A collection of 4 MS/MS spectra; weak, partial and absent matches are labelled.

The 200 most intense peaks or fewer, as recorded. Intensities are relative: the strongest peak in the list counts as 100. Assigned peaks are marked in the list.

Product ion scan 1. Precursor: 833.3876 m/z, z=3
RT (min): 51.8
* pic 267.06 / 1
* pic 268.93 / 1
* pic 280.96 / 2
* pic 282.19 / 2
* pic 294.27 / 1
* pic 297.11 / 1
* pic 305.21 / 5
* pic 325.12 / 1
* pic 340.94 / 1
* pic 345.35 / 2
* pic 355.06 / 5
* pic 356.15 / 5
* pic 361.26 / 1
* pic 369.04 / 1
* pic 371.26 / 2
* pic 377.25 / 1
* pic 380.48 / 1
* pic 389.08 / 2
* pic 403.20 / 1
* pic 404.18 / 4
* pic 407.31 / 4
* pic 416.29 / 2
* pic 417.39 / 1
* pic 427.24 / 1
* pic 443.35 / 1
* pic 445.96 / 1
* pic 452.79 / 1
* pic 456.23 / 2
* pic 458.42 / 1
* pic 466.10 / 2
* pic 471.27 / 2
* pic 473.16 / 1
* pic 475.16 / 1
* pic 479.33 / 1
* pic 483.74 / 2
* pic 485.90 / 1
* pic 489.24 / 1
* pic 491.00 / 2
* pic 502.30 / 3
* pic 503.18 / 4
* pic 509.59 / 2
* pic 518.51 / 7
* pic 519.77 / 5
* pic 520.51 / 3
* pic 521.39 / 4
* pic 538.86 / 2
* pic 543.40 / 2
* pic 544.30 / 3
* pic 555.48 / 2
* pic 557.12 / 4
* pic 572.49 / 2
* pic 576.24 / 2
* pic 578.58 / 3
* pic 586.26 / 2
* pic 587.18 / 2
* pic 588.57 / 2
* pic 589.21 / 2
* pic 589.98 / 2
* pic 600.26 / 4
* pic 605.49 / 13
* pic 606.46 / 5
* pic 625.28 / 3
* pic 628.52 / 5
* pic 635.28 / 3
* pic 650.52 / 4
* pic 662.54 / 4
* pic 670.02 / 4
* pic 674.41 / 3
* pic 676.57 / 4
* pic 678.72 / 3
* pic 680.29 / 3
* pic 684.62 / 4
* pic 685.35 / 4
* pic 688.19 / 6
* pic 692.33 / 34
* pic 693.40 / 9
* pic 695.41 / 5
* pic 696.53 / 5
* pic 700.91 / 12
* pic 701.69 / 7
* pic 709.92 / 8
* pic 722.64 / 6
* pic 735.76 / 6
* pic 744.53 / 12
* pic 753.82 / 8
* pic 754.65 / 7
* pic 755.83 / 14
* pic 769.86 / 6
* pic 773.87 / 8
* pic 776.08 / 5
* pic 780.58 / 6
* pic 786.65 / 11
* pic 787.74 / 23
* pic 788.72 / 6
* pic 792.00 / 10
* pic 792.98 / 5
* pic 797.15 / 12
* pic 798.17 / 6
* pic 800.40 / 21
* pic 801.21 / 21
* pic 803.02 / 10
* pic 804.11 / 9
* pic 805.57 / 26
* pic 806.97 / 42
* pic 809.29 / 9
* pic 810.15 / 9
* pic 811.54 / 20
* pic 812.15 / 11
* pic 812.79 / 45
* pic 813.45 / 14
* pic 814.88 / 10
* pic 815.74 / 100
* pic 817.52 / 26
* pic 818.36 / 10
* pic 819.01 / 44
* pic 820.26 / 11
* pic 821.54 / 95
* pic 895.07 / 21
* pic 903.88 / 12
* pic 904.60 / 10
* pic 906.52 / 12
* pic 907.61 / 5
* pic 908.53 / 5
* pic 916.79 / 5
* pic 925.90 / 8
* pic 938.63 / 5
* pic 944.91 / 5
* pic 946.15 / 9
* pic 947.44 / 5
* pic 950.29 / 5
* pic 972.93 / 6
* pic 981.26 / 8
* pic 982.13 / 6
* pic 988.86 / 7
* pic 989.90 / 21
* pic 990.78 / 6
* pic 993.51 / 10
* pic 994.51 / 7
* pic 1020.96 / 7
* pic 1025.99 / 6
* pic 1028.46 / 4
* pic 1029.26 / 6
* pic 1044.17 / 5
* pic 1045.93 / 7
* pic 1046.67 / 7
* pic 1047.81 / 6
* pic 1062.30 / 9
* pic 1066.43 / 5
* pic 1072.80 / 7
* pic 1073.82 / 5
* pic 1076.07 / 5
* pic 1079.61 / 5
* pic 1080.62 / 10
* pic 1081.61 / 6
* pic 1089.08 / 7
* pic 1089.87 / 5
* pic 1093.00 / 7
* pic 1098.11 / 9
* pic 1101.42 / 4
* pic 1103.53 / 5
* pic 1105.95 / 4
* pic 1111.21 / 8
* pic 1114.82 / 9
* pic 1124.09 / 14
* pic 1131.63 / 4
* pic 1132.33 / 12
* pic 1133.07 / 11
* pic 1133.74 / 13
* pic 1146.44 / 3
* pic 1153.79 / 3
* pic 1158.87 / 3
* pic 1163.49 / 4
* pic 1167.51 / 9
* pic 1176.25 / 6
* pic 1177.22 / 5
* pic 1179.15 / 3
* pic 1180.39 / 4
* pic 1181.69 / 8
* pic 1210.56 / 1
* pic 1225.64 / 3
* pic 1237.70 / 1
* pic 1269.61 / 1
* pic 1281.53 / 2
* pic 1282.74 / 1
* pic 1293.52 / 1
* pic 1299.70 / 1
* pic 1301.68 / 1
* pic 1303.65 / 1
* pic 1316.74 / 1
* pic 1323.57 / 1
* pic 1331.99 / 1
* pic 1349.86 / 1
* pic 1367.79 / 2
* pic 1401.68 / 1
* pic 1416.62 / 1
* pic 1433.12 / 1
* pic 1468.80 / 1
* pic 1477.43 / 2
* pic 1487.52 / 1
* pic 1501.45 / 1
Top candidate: not identified

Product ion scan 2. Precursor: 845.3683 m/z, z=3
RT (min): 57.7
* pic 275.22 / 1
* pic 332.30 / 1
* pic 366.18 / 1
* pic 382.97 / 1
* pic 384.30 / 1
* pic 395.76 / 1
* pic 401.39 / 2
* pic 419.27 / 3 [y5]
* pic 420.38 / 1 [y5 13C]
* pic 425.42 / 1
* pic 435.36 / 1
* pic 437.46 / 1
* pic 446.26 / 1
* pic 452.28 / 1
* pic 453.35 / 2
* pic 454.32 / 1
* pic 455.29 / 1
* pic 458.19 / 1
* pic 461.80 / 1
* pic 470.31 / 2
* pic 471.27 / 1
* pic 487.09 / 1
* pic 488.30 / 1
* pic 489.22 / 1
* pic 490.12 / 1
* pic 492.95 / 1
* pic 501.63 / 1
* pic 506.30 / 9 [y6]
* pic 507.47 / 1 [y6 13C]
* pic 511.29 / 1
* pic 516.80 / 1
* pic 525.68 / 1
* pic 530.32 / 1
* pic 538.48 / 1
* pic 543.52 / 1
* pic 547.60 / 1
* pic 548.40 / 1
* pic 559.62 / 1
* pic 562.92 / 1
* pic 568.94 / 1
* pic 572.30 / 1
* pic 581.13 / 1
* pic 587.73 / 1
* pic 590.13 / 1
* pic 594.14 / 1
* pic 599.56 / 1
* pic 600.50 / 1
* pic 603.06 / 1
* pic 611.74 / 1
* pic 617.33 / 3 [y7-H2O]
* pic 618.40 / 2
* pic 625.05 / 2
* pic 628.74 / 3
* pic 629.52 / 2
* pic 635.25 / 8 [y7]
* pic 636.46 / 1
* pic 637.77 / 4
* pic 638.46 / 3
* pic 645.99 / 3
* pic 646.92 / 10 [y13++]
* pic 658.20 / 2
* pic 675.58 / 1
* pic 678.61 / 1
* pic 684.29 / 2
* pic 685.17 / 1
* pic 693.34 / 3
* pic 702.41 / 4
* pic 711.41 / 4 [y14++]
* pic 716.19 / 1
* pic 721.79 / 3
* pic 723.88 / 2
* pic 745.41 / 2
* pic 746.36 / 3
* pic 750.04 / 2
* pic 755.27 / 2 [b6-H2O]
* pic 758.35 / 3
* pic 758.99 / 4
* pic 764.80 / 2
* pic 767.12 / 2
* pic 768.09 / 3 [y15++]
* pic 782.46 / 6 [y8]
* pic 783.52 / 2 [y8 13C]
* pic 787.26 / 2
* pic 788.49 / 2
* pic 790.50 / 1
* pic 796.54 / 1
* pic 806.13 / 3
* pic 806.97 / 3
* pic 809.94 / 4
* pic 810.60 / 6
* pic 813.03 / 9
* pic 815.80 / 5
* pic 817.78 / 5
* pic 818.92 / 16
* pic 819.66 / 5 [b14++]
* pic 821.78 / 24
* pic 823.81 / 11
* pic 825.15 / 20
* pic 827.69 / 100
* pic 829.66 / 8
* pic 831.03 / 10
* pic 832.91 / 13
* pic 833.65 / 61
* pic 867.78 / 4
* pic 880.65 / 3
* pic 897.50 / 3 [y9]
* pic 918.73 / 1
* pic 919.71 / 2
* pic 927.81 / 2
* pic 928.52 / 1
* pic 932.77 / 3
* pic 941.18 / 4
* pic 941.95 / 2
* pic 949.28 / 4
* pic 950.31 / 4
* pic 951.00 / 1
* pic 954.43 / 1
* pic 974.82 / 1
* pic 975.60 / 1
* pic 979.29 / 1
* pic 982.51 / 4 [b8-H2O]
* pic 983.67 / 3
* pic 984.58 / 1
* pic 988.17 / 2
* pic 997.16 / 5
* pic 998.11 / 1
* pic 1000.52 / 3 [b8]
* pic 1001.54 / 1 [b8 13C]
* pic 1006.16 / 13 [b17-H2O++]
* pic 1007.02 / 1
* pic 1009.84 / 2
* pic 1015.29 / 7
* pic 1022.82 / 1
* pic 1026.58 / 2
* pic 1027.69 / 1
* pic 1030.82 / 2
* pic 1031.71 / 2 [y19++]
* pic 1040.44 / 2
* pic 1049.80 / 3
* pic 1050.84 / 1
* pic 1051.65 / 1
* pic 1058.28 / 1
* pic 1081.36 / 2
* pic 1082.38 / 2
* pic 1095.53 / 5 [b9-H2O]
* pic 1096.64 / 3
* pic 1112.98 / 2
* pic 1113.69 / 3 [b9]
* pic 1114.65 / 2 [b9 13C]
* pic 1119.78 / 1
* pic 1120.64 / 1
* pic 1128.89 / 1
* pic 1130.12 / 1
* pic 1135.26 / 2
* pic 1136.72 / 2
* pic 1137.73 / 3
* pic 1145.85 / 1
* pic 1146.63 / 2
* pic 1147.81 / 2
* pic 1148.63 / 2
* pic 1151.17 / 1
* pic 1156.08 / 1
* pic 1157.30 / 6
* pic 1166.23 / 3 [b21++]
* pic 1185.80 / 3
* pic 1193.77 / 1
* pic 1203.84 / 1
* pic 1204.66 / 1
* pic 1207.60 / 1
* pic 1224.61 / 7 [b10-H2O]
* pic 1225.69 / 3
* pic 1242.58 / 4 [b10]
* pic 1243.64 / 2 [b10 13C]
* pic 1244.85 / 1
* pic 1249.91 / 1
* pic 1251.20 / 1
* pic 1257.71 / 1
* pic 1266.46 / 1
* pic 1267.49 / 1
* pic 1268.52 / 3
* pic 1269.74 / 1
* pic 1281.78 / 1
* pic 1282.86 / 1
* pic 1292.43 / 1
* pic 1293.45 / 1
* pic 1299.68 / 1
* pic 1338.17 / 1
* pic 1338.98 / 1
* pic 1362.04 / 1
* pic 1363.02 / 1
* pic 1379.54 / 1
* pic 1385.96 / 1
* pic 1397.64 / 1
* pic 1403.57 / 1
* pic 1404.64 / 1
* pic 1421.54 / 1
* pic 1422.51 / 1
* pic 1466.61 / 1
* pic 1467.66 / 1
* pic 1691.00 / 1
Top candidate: EIETYHNLLEGGQEDFESSGAGK and an aluminium ion in place of three protons (+23.958 Da), position not fixed by the fragments (good)
Protein match: Keratin, type I cytoskeletal 9 (KRT9, P35527) | Position in protein: 450-472

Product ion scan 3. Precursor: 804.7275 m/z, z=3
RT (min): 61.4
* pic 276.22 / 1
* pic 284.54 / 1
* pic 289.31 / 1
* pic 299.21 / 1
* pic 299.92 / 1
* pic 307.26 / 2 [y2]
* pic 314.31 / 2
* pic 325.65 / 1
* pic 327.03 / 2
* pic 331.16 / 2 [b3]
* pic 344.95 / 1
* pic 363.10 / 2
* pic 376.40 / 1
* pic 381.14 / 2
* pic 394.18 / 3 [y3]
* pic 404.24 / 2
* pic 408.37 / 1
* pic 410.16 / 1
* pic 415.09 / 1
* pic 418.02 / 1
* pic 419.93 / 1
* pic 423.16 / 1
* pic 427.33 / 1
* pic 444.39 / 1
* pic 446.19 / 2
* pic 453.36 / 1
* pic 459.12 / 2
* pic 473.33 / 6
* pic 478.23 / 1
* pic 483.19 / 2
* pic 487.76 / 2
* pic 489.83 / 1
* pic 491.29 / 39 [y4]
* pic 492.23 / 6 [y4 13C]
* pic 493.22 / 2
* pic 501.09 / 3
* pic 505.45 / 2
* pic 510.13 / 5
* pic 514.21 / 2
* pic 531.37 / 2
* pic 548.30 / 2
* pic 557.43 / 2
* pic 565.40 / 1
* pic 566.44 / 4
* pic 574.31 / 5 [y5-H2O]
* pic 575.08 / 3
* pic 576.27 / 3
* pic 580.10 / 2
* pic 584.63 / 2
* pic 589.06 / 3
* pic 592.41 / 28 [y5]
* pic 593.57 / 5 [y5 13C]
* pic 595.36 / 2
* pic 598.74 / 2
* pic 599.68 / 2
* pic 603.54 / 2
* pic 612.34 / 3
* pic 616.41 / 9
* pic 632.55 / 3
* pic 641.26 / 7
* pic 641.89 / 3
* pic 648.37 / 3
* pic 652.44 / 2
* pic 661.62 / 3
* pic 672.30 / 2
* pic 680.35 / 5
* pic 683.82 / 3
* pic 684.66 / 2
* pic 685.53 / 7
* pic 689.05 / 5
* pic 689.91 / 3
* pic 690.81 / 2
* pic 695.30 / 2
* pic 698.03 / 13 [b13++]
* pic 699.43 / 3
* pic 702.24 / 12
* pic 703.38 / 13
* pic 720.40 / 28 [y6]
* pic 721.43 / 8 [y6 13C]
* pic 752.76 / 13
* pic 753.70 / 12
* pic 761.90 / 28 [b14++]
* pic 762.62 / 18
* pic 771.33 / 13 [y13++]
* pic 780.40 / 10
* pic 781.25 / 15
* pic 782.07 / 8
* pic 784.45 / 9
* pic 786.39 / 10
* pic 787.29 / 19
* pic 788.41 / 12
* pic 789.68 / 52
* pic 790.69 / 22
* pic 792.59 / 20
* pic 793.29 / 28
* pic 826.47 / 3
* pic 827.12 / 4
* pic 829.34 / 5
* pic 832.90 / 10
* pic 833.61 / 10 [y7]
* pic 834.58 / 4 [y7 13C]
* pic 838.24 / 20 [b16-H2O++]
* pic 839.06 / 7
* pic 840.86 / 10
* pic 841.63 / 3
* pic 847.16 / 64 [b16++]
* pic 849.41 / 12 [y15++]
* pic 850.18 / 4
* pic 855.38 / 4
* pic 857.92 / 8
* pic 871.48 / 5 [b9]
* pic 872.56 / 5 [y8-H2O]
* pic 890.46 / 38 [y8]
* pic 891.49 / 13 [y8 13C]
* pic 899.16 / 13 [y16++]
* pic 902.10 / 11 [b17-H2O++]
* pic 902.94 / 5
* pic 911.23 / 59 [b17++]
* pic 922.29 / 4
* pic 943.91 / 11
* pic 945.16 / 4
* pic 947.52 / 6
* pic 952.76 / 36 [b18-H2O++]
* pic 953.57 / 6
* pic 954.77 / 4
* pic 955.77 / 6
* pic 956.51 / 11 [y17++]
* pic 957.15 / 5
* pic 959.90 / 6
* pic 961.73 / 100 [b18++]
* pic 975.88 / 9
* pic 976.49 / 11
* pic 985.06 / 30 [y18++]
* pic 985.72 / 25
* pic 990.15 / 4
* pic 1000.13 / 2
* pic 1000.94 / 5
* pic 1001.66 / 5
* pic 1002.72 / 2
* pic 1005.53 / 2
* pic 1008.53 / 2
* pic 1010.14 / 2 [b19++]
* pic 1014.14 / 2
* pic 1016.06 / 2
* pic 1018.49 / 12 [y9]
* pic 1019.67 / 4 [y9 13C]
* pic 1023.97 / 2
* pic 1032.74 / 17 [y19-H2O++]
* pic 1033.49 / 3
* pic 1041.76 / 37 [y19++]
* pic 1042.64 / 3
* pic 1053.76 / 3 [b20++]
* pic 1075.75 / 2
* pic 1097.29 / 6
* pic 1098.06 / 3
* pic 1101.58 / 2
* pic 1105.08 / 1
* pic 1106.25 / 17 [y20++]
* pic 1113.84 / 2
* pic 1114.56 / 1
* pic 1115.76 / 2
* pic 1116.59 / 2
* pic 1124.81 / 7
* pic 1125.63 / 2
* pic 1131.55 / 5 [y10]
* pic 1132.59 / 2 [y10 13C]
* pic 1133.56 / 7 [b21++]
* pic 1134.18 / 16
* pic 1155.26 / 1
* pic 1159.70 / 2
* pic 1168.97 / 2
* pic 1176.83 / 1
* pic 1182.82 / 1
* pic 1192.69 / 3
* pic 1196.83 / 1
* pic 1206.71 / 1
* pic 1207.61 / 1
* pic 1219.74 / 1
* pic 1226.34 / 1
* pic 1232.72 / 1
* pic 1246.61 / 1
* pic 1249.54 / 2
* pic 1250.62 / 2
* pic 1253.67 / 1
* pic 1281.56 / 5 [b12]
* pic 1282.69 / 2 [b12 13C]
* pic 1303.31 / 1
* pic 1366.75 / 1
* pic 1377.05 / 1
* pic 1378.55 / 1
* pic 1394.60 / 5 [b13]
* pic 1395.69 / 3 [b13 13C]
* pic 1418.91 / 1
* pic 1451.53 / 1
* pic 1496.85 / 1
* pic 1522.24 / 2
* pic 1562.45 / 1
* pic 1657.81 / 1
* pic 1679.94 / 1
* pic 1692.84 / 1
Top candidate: SNELGDVGVHC(+71.04)VLQGLQTPSC(+57.02)K (fair)

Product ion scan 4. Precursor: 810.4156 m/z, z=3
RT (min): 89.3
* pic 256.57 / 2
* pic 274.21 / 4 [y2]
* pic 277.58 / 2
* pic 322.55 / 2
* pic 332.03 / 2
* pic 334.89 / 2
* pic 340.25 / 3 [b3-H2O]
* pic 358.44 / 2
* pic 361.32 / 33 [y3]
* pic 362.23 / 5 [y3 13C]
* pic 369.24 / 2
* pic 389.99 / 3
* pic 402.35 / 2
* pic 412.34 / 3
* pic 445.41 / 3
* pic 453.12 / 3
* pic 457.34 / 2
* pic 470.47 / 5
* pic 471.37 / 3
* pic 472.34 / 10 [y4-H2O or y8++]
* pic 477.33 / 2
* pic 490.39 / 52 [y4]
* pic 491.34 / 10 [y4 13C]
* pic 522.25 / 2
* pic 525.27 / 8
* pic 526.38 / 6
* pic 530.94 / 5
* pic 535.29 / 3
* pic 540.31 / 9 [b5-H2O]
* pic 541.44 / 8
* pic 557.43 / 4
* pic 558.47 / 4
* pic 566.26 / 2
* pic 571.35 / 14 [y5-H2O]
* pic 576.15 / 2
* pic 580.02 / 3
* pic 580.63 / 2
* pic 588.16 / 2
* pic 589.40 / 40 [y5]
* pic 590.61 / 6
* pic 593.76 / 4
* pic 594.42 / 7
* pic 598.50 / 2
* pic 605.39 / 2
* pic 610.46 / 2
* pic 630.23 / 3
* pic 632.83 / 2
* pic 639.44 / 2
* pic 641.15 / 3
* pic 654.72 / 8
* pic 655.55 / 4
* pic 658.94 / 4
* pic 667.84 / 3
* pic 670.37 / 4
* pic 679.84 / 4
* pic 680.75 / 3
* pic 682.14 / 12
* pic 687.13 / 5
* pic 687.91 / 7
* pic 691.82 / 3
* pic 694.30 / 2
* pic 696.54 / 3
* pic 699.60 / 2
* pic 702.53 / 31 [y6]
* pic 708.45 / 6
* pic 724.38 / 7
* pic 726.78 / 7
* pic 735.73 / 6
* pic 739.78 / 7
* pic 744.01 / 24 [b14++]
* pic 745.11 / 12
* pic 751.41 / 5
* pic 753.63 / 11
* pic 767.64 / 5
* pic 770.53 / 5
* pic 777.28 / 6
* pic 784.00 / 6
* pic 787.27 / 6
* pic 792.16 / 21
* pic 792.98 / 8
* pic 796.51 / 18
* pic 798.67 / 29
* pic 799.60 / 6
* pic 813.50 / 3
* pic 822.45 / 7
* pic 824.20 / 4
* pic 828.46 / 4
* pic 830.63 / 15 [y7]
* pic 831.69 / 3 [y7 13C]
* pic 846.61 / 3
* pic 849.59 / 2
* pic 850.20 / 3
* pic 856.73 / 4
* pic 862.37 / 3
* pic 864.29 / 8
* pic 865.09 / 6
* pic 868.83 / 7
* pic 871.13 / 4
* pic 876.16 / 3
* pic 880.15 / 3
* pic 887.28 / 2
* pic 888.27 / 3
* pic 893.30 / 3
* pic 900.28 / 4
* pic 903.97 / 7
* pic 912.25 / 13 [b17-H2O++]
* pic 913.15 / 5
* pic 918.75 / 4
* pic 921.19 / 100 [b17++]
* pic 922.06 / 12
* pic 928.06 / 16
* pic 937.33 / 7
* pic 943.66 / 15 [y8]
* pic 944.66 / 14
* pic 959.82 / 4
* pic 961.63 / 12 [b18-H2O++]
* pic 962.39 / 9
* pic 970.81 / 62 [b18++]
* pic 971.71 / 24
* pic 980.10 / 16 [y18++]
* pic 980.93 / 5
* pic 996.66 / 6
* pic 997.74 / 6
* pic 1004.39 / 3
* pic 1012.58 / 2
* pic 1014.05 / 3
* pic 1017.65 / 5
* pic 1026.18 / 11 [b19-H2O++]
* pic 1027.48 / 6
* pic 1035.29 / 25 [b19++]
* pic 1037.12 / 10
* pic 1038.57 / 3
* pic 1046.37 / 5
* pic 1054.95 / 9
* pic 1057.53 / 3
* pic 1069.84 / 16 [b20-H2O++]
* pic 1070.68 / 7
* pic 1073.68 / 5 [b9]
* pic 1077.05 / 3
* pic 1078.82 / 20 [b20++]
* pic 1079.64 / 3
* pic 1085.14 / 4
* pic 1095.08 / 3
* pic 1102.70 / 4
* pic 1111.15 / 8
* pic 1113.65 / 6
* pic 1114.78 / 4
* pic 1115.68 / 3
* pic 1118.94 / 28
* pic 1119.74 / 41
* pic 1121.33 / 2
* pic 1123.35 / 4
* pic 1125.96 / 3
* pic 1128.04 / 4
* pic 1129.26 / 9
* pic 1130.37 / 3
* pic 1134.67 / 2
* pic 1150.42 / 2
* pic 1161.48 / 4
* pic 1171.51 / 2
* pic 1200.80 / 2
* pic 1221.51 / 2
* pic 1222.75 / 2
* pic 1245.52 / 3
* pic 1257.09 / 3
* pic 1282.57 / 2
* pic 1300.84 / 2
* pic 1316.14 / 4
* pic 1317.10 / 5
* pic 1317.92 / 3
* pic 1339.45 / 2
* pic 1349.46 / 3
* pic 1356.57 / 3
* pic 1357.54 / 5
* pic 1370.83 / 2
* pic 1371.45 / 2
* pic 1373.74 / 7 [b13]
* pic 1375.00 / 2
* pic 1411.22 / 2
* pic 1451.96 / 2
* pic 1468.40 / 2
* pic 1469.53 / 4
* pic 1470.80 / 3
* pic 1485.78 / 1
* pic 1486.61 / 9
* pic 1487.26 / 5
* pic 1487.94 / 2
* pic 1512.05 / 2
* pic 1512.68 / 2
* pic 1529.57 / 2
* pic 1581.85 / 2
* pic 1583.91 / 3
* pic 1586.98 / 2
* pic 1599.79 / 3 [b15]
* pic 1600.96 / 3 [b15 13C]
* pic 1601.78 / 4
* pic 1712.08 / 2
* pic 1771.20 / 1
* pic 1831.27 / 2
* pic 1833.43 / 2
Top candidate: ELDLSNNC(+71.04)LGDAGILQLVESVR (fair)

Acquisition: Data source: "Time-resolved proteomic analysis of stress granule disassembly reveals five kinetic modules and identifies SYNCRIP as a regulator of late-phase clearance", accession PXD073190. The sample was taken from Homo sapiens. Digestion of the proteins employed trypsin. Instrument: LTQ Orbitrap (fragmentation by CID). Fragment m/z values are accurate only to about 0.5.